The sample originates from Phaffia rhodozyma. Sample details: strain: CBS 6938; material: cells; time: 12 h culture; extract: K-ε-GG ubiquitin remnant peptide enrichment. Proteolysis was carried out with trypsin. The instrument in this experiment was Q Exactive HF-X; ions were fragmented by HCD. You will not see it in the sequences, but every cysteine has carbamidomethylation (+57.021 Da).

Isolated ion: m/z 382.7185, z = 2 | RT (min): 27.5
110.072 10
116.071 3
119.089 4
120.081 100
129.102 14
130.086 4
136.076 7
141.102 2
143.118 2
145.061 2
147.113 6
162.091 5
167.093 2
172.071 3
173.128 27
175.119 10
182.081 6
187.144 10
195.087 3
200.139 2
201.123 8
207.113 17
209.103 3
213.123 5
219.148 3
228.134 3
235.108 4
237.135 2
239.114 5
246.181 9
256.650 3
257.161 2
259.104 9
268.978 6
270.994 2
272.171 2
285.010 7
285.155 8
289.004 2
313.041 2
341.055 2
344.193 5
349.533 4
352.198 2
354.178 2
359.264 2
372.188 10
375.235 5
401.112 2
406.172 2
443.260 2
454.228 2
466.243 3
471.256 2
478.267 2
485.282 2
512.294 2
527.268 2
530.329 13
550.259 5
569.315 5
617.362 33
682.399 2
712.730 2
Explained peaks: y1 +K (147.113) | y2 +V (246.181) | y3 +I (359.264) | y5 +GN (530.329) | y6 +S (617.362) | b2 +FS (235.108) | b4 +GN (406.172) | y1-18 (129.102) | y1-17 (130.086) | a2 (207.113) | internal SG (145.061) | internal GN (172.071) | internal NI-28 (200.139) | internal NI (228.134) | internal SGN (259.104) | internal GNI (285.155) | internal SGNI (372.188) | immonium F (120.081)
Plausible peptides:
  FSGNIVK (98%)
Modified residues: none | Molecular formula: C35H57N9O10 | Precursor mass error: -0.5 ppm | Measured neutral mass: 763.422 Da